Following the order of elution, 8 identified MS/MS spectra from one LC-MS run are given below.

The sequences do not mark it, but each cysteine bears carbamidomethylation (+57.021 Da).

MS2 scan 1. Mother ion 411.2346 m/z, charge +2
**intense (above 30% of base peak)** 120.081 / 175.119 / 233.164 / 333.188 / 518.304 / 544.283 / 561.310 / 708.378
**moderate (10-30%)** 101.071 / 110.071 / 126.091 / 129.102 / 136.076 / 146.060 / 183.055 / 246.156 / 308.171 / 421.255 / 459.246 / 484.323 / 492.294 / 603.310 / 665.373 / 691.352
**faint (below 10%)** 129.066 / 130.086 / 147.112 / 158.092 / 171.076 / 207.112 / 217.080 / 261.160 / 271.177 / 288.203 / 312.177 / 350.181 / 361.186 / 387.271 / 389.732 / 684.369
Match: LFGK[Carbamyl]SAR
Reliability: 0.85
Alternatives: something else [0.15]
Mods: carbamylation on K4 | Error: -1.1 ppm | Protein: FHA domain-containing protein (SCO1384, Q9KZP8)
Peak identities: immonium F 120.081, y1-NH3 158.092, y1 175.119, a2 233.164, y2 246.156, b2 261.160, y3 333.188, y5-NH3 544.283, y5 561.310, y6-NH3 691.352, y6 708.378

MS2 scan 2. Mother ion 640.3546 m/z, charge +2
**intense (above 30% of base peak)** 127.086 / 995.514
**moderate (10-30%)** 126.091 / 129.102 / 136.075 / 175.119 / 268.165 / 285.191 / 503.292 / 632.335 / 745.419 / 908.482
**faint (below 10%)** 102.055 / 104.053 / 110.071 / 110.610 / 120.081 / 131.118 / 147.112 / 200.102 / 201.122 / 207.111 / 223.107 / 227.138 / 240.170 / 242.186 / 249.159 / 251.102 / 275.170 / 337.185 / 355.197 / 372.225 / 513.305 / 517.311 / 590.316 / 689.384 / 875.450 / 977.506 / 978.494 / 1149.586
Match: LK[Carbamyl]SYLESQLR
Reliability: 0.90
Mods: carbamylation on K2 | Error: +1.1 ppm | Protein: Cell wall synthesis protein Wag31 (SCO2077, Q9S2X4)
Peak identities: immonium E 102.055, immonium Y 136.075, y1 175.119, internal-SY-CO 223.107, internal-SY 251.102, b2-NH3 268.165, b2 285.191, b3-NH3 355.197, b3 372.225, y4 503.292, y5 632.335, y6 745.419, y7 908.482, y8-H2O 977.506, y8-NH3 978.494, y8 995.514, y9-NH3 1149.586

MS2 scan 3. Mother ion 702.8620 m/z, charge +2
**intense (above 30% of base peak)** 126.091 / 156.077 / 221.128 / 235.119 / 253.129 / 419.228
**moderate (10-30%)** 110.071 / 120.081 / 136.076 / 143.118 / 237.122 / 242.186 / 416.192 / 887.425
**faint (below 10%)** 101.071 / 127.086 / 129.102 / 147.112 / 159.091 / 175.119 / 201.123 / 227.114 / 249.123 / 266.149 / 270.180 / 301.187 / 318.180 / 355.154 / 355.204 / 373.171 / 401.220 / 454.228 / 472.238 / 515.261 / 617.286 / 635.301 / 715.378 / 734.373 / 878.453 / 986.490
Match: TFK[Acetyl]VGDTVVYPH
Reliability: 0.99
Mods: acetylation on K3 | Error: +0.7 ppm | Protein: RNA polymerase-binding transcription factor CarD (SCO4232, Q9L0Q9) | Termini: one end was not made by the enzyme
Peak identities: immonium H 110.071, immonium F 120.081, immonium K(ac)-NH3 126.091, immonium Y 136.076, immonium K(ac) 143.118, y1 156.077, internal-TV 201.123, a2 221.128, y2-H2O 235.119, internal-K[Acetyl]V-CO 242.186, b2 249.123, y2 253.129, internal-K[Acetyl]V 270.180, internal-FK[Acetyl] 318.180, internal-VGDT 373.171, b3-H2O 401.220, y3 416.192, b3 419.228, y4 515.261, y6 715.378, y8 887.425, y9 986.490

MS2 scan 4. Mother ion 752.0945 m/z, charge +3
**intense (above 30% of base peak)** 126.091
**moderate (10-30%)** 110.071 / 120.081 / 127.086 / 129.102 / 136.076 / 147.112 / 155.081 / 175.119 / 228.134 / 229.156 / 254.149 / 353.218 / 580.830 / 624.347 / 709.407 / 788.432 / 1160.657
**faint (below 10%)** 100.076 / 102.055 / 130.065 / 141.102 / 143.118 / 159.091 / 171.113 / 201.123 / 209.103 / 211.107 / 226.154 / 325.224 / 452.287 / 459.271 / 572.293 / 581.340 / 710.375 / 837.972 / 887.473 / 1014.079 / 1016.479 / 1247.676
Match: GK[Acetyl]PGVVVASGLSPSGPIHLGNLR
Reliability: 0.90
Mods: acetylation on K2 | Error: +1.0 ppm | Protein: Lysine--tRNA ligase (lysS, Q9X895) | Termini: one end was not made by the enzyme
Peak identities: immonium H 110.071, immonium K(ac)-NH3 126.091, immonium K(ac) 143.118, y1 175.119, b2-NH3 211.107, b2 228.134, internal-PGV 254.149, internal-PGVV 353.218, internal-PGVVV 452.287, y4 459.271, y11^2+ 580.830, y12^2+ 624.347, y6 709.407, y16^2+ 788.432, y17^2+ 837.972, y21^2+ 1014.079, y11 1160.657, y12 1247.676

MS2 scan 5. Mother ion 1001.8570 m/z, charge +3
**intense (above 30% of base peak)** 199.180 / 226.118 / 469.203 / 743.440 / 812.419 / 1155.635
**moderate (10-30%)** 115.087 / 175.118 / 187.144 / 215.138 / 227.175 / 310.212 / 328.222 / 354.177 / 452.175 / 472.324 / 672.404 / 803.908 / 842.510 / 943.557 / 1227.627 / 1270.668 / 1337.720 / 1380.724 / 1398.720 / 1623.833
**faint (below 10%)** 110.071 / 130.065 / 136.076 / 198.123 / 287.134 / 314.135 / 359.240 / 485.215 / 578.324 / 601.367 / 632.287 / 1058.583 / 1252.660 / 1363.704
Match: LLTLEK[Carbamyl]TSHWQPQQDPDTVAAEILAR
Reliability: 0.90
Mods: carbamylation on K6 | Error: +1.0 ppm | Protein: Epoxide hydrolase (SCO6277, Q93S12)
Peak identities: immonium H 110.071, y1 175.118, internal-LT-CO 187.144, internal-QP-CO 198.123, a2 199.180, internal-LT 215.138, internal-QP 226.118, b2 227.175, b3-H2O 310.212, internal-PDT 314.135, b3 328.222, internal-QPQ 354.177, y3 359.240, internal-PQQD 469.203, y4 472.324, y11^2+ 578.324, y5 601.367, y6 672.404, y7 743.440, y15-NH3^2+ 803.908, y15^2+ 812.419, y9 943.557, y10 1058.583, y11 1155.635, b10 1252.660, y12 1270.668, b11-NH3 1363.704, b11 1380.724, y13 1398.720, y15 1623.833

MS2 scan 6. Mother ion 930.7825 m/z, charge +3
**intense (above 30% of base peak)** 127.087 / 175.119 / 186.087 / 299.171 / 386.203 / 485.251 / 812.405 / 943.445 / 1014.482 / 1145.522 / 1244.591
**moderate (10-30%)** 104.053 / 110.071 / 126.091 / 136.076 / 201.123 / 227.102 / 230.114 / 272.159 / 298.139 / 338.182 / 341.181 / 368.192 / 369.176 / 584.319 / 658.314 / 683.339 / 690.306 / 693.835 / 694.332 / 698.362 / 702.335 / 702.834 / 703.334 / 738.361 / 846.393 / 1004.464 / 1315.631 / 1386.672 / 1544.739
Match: ANLSPEAYSAAK[Acetyl]SAAAVMAMNNVFYR isolated at M+1
Reliability: 0.99
Mods: acetylation on K12 | Protein: Alkyl hydroperoxide reductase AhpD (ahpD, Q7AKI6)
Peak identities: immonium M 104.053, immonium K(ac)-NH3 126.091, immonium Y 136.076, y1 175.119, b2 186.087, internal-LS 201.123, internal-PE 227.102, internal-SAA 230.114, internal-PEA 298.139, b3 299.171, y2 338.182, b4-H2O 368.192, b4-NH3 369.176, b4 386.203, y3 485.251, y4 584.319, y11^2+ 658.314, b7 683.339, y12^2+ 693.835, y12^2+ isotope 694.332, y5 698.362, y6 812.405, b8 846.393, y7 943.445, b10 1004.464, y8 1014.482, y9 1145.522, y10 1244.591, y11 1315.631, y12 1386.672, y14 1544.739

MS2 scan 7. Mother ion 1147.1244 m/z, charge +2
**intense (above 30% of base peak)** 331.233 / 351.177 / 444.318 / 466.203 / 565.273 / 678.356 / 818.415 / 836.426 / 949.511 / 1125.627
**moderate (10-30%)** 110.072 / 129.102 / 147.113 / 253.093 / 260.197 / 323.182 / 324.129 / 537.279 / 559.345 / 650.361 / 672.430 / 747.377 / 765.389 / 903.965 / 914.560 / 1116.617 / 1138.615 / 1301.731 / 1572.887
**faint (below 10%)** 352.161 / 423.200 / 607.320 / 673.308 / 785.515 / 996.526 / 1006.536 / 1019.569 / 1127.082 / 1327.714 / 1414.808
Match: AAAHDVLSALGK[Carbamyl]SDELLDIALK
Reliability: 0.90
Mods: carbamylation on K12 | Error: +0.8 ppm | Protein: Citrate synthase (citA, Q9R339)
Peak identities: immonium H 110.072, y1-H2O 129.102, y1 147.113, internal-HD 253.093, y2 260.197, a4 323.182, internal-AHD 324.129, y3 331.233, b4 351.177, internal-HDV 352.161, internal-AHDV 423.200, y4 444.318, b5 466.203, a6 537.279, y5 559.345, b6 565.273, a7 650.361, y6 672.430, b7 678.356, b8-H2O 747.377, b8 765.389, y7 785.515, b9-H2O 818.415, b9 836.426, y8 914.560, b10 949.511, b11 1006.536, y10 1116.617, p-NH3^2+ 1138.615, y12-NH3 1327.714

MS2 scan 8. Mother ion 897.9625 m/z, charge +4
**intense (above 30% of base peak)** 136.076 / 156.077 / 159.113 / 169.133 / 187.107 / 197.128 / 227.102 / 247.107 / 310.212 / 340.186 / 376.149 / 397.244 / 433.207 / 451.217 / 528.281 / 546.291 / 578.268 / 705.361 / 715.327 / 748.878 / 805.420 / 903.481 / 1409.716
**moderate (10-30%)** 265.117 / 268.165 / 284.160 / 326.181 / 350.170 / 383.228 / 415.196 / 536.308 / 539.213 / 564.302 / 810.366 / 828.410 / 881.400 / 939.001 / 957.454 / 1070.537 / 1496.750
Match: SVYTLPELPYDYSALAPVISPEIIELHHDK[Acetyl]H
Reliability: 0.99
Mods: acetylation on K30 | Error: +0.6 ppm | Protein: Superoxide dismutase [Fe-Zn] 1 (sodF1, O51917) | Termini: one end was not made by the enzyme
Peak identities: immonium Y 136.076, y1 156.077, a2 159.113, internal-PV-CO 169.133, b2 187.107, internal-PV 197.128, internal-PE 227.102, internal-YT-H2O 247.107, internal-YT 265.117, internal-APV 268.165, internal-PVI 310.212, y2 326.181, internal-LPE 340.186, b3 350.170, internal-PYD 376.149, internal-PVIS 397.244, b4-H2O 433.207, b4 451.217, a5 536.308, internal-PYDY 539.213, b5-H2O 546.291, b5 564.302, y4 578.268, y11^2+ 705.361, y5 715.327, y12^2+ 748.878, y13^2+ 805.420, y6 828.410, b8 903.481, y16^2+ 939.001, y7 957.454, y8 1070.537, y11 1409.716, y12 1496.750

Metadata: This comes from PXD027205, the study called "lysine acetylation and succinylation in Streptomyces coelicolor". Sample: Streptomyces coelicolor. The study maps lysine acetylation and succinylation in Streptomyces coelicolor and tests how deleting the sirtuin-type deacylases CobB1 and CobB2 changes them. Wild type was profiled for the acetylome, and wild type, ∆SccobB1 and ∆SccobB2 were quantified in three biological replicates after antibody enrichment of acetylated or succinylated peptides. Mycelium from TSB with 50 mM glucose was lysed in urea buffer with deacetylase inhibitors, TCA-precipitated and trypsin-digested. Acetyl- or succinyl-lysine peptides were enriched with antibody beads and run by nanoLC-MS/MS, data-dependent top 20, on a Q Exactive Orbitrap. Recorded for this sample: strain: M145; material: mycelium cells; medium: TSB with 50 mM glucose; time: log phase, 2 days. Digest: trypsin. Measured on Q Exactive HF-X (HCD).